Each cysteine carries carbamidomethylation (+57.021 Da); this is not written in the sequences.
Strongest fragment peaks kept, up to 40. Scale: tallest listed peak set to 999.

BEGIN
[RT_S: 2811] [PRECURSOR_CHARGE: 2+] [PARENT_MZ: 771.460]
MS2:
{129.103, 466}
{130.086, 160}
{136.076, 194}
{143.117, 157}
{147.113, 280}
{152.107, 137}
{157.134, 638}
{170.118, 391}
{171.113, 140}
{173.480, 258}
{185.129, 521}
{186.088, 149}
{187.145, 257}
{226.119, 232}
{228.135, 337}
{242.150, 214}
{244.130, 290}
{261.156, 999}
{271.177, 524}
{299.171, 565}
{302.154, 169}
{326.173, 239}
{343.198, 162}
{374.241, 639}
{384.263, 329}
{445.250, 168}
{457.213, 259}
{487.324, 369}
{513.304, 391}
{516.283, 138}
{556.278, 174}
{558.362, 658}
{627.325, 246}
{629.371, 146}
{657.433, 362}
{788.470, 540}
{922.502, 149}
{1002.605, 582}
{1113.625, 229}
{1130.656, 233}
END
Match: LAGGLQK[hydroxyisobutyryl]MVALLNK [probable, 90%]
Modified residues: hydroxyisobutyrylation on K7 | Calculated monoisotopic mass: 1540.9011 Da | Share of listed intensity explained: 77% | Bond coverage: 12 of 13 | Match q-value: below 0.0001 | From protein: Catenin beta-1 (Ctnnb1, Q02248) | Protein positions: 275-288 | Species: Mus musculus | Observed mass: 1540.905 Da | Stretches of unproven order: L1-A2
Peak identities:
y1	147.113
y2	261.156
y3	374.241
y4	487.324
y5	558.362
y6	657.433
y7	788.470
y8	1002.605
y9	1130.656
b2	185.129
b3	242.150
b4	299.171
y1-H2O	129.103
y1-NH3	130.086
y2-NH3	244.130
y9-NH3	1113.625
a2	157.134
a4	271.177
int GL-CO	143.117
int GL	171.113
int AGG	186.088
int LN	228.135
int MVA	302.154
int QK[hydroxyisobutyryl]	343.198
int K[hydroxyisobutyryl]MV	445.250
int GLQK[hydroxyisobutyryl]	513.304
int K[hydroxyisobutyryl]MVA	516.283

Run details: Organism(s): Mus musculus. Proteins were cut into peptides with trypsin. Instrument = Q Exactive Plus; fragmentation = HCD.